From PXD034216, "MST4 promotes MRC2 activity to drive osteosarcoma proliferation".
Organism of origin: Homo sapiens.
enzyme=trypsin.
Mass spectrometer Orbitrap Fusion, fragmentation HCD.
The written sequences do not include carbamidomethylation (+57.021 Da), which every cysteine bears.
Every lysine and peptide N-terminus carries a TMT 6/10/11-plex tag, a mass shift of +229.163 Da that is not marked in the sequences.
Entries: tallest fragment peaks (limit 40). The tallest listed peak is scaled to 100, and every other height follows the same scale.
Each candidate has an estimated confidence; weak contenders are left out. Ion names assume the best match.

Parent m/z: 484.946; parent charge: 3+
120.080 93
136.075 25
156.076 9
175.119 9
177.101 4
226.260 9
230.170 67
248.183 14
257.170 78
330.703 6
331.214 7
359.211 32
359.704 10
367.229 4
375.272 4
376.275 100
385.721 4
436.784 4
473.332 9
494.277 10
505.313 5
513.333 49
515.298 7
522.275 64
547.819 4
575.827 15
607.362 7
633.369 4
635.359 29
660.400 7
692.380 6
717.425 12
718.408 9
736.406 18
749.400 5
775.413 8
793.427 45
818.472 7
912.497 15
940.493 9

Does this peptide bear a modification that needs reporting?
Modifications to report: none.

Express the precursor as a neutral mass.
(m/z − 1.00728) × 3 = 1451.816 Da.

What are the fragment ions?
376.28 → y1 +K
513.33 → y2 +H
257.17 → y2^2
660.40 → y3 +F
330.70 → y3^2
717.43 → y4 +G
818.47 → y5 +T
359.21 → b1 +E
522.28 → b2 +Y
635.36 → b3 +L
736.41 → b4 +T
793.43 → b5 +G
940.49 → b6 +F
775.41 → b5-H2O
331.21 → a1
494.28 → a2
607.36 → a3
912.50 → a6
120.08 → imm F
136.08 → imm Y
230.17 → intact tag

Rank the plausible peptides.
EYLTGFHK
Confidence: 99%

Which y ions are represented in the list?
y1, y2, y3, y4 and y5.

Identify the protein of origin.
Nucleolar protein 12 (NOL12, Q9UGY1), residues 29 to 36.

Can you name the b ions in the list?
b1, b2, b3, b4, b5 and b6.

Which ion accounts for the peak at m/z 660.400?
m/z 660.400 is due to y3, that is, the last 3 residues (FHK), charge 1+.